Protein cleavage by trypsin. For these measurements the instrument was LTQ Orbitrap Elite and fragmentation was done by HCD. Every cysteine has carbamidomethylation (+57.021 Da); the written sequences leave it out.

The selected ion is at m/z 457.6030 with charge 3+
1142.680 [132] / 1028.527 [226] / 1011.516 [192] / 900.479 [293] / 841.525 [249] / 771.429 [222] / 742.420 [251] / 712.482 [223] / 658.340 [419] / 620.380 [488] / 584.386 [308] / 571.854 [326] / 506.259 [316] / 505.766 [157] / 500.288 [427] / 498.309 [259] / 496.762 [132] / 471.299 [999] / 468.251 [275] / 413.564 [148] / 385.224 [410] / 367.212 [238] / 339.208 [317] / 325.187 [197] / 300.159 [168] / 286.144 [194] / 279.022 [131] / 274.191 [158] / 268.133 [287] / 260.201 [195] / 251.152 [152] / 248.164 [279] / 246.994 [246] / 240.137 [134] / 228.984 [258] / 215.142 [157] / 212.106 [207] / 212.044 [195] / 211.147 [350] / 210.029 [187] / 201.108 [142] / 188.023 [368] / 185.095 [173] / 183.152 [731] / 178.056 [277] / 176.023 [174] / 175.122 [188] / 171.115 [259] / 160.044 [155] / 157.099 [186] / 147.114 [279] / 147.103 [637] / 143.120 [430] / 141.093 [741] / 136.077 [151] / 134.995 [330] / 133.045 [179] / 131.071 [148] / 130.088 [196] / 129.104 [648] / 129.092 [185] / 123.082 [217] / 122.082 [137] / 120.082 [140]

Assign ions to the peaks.
129.104 (y1-H2O) | 130.088 (y1-NH3) | 147.114 (y1) | 201.108 (a2) | 260.201 (y2) | 471.299 (y4) | 571.854 (y10++) | 584.386 (y5) | 620.380 (y11++) | 712.482 (y6) | 841.525 (y7) | 1142.680 (y10)

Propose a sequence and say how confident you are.
1. MPSTLEKLPNLK (prob. 90%)

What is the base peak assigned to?
The identity of the m/z 471.299 peak is y4: the last 4 residues (PNLK), charge 1+.

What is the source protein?
Leucine-rich repeat-containing protein 69 (Lrrc69, Q9D9Q0), residues 29 to 40.

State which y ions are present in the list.
y1, y2, y4, y5, y6, y7, y10 and y11.

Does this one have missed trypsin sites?
1, after K7.